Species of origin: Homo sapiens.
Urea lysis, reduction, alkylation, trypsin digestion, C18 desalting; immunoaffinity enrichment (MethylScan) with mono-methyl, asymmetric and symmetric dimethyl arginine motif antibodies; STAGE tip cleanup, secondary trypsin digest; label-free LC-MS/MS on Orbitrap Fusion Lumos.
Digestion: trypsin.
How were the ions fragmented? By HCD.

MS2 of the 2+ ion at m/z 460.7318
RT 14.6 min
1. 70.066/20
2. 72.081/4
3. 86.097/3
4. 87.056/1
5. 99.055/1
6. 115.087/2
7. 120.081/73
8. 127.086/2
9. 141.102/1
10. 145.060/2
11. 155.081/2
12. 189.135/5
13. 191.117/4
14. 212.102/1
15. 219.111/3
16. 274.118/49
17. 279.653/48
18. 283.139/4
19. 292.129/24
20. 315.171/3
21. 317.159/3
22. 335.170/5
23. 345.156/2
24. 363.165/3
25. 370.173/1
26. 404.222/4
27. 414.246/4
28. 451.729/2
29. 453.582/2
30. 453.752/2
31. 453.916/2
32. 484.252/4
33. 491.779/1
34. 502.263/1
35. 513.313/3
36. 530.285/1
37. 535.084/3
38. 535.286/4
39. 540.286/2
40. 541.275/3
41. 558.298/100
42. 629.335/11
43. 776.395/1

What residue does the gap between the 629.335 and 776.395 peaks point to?
The observed gap, 147.060, agrees with the residue mass of phenylalanine (F), 147.068.

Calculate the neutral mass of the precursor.
Evaluating 2 × (m/z − 1.00728) gives 919.449 Da.

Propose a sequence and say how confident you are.
GSFAPGGASR(me) [almost certain]

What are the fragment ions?
70.066: Imm-P
120.081: Imm-F
127.086: internal PG-CO
145.060: b2
155.081: internal PG
189.135: y1
191.117: internal FA-CO
212.102: internal PGG
219.111: internal FA
274.118: b3-H2O
279.653: y6++
283.139: internal APGG
292.129: b3
315.171: y7++
335.170: a4
345.156: b4-H2O
363.165: b4
370.173: internal PGGAS
404.222: y4
451.729: parent-H2O++
540.286: y6-H2O
541.275: y6-NH3
558.298: y6
629.335: y7
776.395: y8

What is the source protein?
Scaffold attachment factor B1 (SAFB, Q15424), residues 875 to 884.

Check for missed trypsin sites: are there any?
Zero missed sites.

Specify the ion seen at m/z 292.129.
The signal at m/z 292.129 is annotated b3: the first 3 residues (GSF), charge 1+.

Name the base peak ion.
At m/z 558.298 the ion is y6, which denotes the last 6 residues (PGGASR), charge 1+.